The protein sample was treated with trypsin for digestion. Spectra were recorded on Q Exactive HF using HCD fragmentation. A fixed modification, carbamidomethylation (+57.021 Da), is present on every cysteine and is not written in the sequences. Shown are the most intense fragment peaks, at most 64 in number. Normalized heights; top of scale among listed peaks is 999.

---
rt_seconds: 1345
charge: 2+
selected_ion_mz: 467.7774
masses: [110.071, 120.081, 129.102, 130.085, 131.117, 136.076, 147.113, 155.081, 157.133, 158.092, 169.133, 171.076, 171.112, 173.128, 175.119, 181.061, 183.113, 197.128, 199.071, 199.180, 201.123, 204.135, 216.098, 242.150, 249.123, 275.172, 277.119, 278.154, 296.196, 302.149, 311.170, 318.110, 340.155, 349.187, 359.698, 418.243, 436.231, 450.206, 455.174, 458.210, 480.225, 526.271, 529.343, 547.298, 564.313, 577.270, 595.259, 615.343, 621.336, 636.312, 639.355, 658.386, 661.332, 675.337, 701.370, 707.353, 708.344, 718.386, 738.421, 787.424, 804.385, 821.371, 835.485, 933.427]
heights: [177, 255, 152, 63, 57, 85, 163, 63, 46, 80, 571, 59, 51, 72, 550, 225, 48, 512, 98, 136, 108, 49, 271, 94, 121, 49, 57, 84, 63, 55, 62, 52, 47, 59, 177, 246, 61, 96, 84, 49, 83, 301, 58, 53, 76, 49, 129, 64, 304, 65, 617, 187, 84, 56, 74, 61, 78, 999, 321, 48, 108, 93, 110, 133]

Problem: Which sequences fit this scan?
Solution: VPVIGGHAGK (prob. 99%)

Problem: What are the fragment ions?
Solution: 639.355: y7; 169.133: a2; 197.128: b2; 738.421: y8; 526.271: y6; 418.243: y9++; 110.071: imm. H; 147.113: y1; 129.102: y1-H2O; 835.485: y9; 130.085: y1-NH3; 296.196: b3; 204.135: y2; 275.172: y3